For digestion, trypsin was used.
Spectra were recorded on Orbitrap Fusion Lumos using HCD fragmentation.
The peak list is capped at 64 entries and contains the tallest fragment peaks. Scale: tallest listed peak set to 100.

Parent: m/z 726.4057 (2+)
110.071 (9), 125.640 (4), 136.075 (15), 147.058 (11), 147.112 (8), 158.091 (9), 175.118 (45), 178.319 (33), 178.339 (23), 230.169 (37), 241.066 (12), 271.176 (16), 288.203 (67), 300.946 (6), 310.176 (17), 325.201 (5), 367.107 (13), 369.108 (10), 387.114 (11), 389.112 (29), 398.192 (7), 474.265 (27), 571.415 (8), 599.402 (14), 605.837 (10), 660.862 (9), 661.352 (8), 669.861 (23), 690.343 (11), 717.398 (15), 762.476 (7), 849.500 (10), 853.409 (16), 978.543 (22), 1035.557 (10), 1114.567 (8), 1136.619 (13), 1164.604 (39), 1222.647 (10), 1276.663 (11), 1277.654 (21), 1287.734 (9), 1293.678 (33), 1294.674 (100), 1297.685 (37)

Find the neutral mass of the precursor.
1450.797 Da. Working: subtract the proton mass 1.00728 from the m/z, then multiply by 2.

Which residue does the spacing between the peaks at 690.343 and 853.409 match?
Here the gap is 163.066, a match for tyrosine (Y) with its residue mass of 163.063.

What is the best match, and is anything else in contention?
- IQK(+229.16)YSEGEIR | 0.99

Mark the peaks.
136.075 imm Y, 158.091 y1-NH3, 175.118 y1, 230.169 tag ion, 271.176 y2-NH3, 288.203 y2, 474.265 y4, 571.415 a3, 599.402 b3, 605.837 y8 2+, 660.862 y9-H2O 2+, 661.352 y9-NH3 2+, 669.861 y9 2+, 690.343 y6, 717.398 prec-H2O 2+, 762.476 b4, 849.500 b5, 853.409 y7, 978.543 b6, 1035.557 b7, 1136.619 a8, 1164.604 b8